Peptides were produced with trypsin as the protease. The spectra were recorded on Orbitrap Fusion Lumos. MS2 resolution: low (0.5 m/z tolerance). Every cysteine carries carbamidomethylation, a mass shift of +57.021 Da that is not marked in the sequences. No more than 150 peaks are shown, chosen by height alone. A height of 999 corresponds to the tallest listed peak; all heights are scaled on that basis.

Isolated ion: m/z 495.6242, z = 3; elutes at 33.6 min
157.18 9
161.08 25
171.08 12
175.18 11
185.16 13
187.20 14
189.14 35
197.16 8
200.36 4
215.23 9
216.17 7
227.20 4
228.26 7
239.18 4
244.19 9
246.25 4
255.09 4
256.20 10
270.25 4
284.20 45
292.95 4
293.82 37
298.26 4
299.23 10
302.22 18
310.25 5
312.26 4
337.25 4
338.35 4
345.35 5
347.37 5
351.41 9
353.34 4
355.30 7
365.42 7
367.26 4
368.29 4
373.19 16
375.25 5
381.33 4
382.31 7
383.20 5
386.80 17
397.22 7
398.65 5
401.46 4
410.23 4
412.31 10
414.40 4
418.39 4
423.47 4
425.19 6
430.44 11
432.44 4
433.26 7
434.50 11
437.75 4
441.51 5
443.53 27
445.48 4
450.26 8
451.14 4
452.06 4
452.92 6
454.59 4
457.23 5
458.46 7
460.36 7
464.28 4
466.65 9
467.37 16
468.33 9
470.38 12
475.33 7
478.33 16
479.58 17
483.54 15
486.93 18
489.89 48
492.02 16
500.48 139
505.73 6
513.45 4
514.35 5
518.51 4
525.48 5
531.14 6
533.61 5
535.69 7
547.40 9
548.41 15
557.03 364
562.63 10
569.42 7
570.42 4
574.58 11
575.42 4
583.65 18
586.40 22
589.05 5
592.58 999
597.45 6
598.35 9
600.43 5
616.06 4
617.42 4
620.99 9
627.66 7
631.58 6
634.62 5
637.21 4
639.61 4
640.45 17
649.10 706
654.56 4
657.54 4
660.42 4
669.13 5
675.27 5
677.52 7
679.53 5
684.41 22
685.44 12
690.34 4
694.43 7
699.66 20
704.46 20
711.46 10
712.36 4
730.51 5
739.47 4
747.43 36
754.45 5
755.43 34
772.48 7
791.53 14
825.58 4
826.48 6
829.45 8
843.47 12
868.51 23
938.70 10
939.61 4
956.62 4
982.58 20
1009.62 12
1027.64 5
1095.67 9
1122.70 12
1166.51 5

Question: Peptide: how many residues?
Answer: Its length is 14 residues.

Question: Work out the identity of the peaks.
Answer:
592.58  y11 2+
649.10  y12 2+
557.03  y10 2+
500.48  y9 2+
489.89  precursor-H2O 3+
284.20  b3-H2O
293.82  y5 2+
189.14  b2
755.43  y7-NH3
443.53  y8 2+
161.08  a2
868.51  y8-NH3
586.40  y5
684.41  y6-NH3
982.58  y9-NH3
685.44  y6-NH3 isotope

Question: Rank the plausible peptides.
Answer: STIALNIADRLAAR
Confidence: almost certain, 99%

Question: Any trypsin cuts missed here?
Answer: 1, on the C-terminal side of R10.

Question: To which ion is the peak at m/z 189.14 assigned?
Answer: It is b2 at m/z 189.14: the first 2 residues (ST), charge 1+.

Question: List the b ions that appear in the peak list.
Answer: b2.